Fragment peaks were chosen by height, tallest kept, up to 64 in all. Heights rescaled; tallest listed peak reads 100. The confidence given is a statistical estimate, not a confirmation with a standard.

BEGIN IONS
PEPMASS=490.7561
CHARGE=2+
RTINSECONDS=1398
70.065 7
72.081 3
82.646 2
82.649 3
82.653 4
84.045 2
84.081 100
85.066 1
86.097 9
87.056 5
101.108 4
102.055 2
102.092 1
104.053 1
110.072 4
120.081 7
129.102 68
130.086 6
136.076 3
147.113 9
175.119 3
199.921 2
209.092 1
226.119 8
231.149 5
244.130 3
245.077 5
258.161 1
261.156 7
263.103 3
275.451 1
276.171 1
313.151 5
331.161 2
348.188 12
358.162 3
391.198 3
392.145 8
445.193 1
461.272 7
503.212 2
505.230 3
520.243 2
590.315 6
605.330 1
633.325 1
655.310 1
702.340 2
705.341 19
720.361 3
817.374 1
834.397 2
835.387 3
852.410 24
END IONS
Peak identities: 147.113 = y1 +K; 261.156 = y2 +N; 348.188 = y3 +S; 461.272 = y4 +L; 590.315 = y5 +E; 705.341 = y6 +D; 852.410 = y7 +F; 276.171 = b2 +KF; 391.198 = b3 +D; 520.243 = b4 +E; 633.325 = b5 +L; 720.361 = b6 +S; 834.397 = b7 +N; 129.102 = y1-H2O; 130.086 = y1-NH3; 244.130 = y2-NH3; 331.161 = y3-NH3; 835.387 = y7-NH3; 258.161 = b2-H2O; 503.212 = b4-NH3; 702.340 = b6-H2O; 817.374 = b7-NH3; 101.108 = a1; 605.330 = a5; 358.162 = internal DEL; 392.145 = internal FDE; 445.193 = internal DELS; 505.230 = internal FDEL; 84.045 = imm. E-H2O; 84.081 = imm. K-NH3; 86.097 = imm. L/I; 87.056 = imm. N; 102.055 = imm. E; 120.081 = imm. F
Putative IDs:
1. KFDELSNK (secure)
Modified residues: none; Formula: C43H69N11O15; Calculated monoisotopic mass: 979.4975 Da; Precursor mass error: +0.2 ppm; Explained intensity: 84%; Cleavages seen: 7 of 7; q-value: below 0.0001; Protein match: TMF_TATA_bd domain-containing protein (A0A3Q0KU06); Location: 567-574; Stretches of unproven order: none

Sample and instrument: Taxonomy: Schistosoma mansoni. The sample: material: esophageal fragment; time: adult, 45 days after mouse infection. Enzyme: trypsin.